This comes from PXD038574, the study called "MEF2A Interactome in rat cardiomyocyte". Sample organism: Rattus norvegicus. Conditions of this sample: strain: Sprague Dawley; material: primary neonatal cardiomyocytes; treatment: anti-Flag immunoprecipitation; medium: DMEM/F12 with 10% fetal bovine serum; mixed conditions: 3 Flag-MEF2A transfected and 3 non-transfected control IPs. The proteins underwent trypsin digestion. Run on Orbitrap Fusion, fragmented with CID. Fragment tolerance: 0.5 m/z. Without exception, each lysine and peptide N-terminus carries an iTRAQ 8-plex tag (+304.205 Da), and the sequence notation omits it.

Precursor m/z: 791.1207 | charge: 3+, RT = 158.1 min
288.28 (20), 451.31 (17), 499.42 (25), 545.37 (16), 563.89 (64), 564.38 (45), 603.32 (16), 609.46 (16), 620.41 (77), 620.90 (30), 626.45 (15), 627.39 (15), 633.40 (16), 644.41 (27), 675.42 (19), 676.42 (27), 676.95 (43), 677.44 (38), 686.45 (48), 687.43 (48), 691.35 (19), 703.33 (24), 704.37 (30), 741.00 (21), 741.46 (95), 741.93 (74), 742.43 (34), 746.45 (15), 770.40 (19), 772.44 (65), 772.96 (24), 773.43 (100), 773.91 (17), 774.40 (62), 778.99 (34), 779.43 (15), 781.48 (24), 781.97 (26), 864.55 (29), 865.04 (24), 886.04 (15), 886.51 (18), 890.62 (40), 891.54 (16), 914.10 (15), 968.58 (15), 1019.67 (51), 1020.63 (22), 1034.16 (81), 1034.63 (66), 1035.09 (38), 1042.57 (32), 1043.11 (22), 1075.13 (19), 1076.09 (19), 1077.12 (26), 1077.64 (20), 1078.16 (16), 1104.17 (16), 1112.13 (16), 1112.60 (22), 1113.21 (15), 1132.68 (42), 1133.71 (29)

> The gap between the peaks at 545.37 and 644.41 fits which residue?
The match is valine (V): gap 99.04, residue mass 99.07.

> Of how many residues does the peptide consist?
Length: 14 residues.

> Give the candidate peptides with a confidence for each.
MKEEIIEVFVQELR
Conf.: 99%

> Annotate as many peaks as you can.
| m/z | ion |
|---|---|
| 741.46 | b7^2 |
| 620.41 | b5^2 |
| 563.89 | b4^2 |
| 1019.67 | y8 |
| 676.95 | b6^2 |
| 1132.68 | y9 |
| 890.62 | y7 |
| 1042.57 | b12^2 |
| 864.55 | b9^2 |
| 1133.71 | y9+i |
| 644.41 | y5 |
| 499.42 | b3^2 |
| 1020.63 | y8+i |
| 288.28 | y2 |
| 545.37 | y4 |
| 891.54 | y7+i |
| 968.58 | y13^2 |
| 626.45 | y5-H2O |
| 914.10 | b10^2 |

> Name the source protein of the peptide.
Vasodilator-stimulated phosphoprotein (Vasp, F7EWC1), residues 433 to 446; the same sequence is also encoded elsewhere (other genes: 1).

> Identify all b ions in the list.
b3, b4, b5, b6, b7, b9, b10 and b12.

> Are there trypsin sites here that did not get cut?
It contains 1, located after K2.

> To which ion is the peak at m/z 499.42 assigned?
m/z 499.42 is assigned as b3^2, that is, the first 3 residues (MKE), charge 2+.